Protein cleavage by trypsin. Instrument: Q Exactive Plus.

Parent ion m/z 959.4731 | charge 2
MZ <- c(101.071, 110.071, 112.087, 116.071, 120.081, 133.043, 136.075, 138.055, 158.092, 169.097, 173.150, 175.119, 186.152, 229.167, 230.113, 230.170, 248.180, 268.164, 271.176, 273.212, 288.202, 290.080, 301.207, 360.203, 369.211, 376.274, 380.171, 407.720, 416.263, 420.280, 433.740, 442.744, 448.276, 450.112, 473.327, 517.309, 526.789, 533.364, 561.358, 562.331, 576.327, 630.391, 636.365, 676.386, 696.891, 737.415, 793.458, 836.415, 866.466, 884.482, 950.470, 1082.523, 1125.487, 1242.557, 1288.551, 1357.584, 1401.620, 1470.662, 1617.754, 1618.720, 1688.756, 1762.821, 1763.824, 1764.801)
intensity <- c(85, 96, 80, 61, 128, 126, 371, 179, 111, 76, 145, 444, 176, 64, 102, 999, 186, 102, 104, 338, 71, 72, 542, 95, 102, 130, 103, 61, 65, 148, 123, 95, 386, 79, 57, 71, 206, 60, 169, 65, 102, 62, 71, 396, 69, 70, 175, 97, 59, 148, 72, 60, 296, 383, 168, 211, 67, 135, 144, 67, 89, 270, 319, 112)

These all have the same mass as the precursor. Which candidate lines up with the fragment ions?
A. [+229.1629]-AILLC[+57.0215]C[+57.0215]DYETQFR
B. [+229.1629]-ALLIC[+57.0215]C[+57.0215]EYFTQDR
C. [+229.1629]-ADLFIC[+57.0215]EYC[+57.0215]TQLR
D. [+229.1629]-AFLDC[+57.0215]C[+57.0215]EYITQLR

Result: D, [+229.1629]-AFLDC[+57.0215]C[+57.0215]EYITQLR.

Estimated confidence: near certain
Peak identities: imm Q (101.071) | imm R-NH3 (112.087) | imm F (120.081) | imm C(cam) (133.043) | imm Y (136.075) | y1-NH3 (158.092) | y1 (175.119) | internal TQ (230.113) | intact tag (230.170) | y2-NH3 (271.176) | a1 (273.212) | y2 (288.202) | internal C[+57.0215]E (290.080) | b1 (301.207) | y3 (416.263) | a2 (420.280) | b2 (448.276) | internal C[+57.0215]C[+57.0215]E (450.112) | y4 (517.309) | a3 (533.364) | b3 (561.358) | y5 (630.391) | b4 (676.386) | y6 (793.458) | b5 (836.415) | precursor-H2O(2+) (950.470) | y8 (1082.523) | b7 (1125.487) | y9 (1242.557) | b8 (1288.551) | y10 (1357.584) | y11 (1470.662)